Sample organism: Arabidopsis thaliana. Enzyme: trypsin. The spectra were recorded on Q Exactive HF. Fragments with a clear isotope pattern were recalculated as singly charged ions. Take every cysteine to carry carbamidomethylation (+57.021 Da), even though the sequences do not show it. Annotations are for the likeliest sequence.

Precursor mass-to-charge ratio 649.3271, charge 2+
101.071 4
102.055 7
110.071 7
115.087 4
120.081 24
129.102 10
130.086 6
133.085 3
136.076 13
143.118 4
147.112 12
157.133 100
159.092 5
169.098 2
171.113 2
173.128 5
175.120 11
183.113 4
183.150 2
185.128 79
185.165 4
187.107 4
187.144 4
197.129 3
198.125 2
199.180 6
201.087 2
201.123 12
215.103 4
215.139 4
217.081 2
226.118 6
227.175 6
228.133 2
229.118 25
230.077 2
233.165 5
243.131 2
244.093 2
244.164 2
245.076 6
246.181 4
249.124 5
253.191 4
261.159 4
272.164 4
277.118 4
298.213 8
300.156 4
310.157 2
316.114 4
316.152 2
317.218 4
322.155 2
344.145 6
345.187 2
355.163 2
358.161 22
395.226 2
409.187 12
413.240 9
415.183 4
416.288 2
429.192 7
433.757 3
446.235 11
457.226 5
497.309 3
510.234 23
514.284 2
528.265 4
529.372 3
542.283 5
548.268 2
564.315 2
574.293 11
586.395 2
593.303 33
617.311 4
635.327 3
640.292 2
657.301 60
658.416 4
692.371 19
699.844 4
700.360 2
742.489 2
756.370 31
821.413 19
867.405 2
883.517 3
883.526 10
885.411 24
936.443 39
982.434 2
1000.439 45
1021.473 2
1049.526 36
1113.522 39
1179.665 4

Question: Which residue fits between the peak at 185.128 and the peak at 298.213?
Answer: The difference is 113.085, which corresponds to leucine or isoleucine (L/I), residue mass 113.084.

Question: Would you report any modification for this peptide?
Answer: Yes: oxidation on M10.

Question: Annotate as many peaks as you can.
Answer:
| m/z | ion |
|---|---|
| 102.055 | Imm-E |
| 120.081 | Imm-F |
| 157.133 | a2 |
| 175.120 | y1 |
| 185.128 | b2 |
| 199.180 | IL-CO internal |
| 201.123 | LD-CO internal |
| 217.081 | DE-CO internal |
| 227.175 | IL internal |
| 229.118 | LD internal |
| 245.076 | DE internal |
| 249.124 | FT internal |
| 298.213 | b3 |
| 322.155 | y2 |
| 344.145 | DEV internal |
| 345.187 | y3-CH4SO |
| 358.161 | LDE internal |
| 395.226 | b4-H2O |
| 409.187 | y3 |
| 413.240 | b4 |
| 446.235 | y4-CH4SO |
| 457.226 | LDEV internal |
| 510.234 | y4 |
| 514.284 | a5 |
| 542.283 | b5 |
| 593.303 | y5-CH4SO |
| 657.301 | y5 |
| 692.371 | y6-CH4SO |
| 756.370 | y6 |
| 821.413 | y7-CH4SO |
| 867.405 | y7-H2O |
| 885.411 | y7 |
| 936.443 | y8-CH4SO |
| 982.434 | y8-H2O |
| 1000.439 | y8 |
| 1049.526 | y9-CH4SO |
| 1113.522 | y9 |

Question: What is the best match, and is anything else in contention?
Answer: AILDEVFTSM[Oxidation]R (confidence 0.99)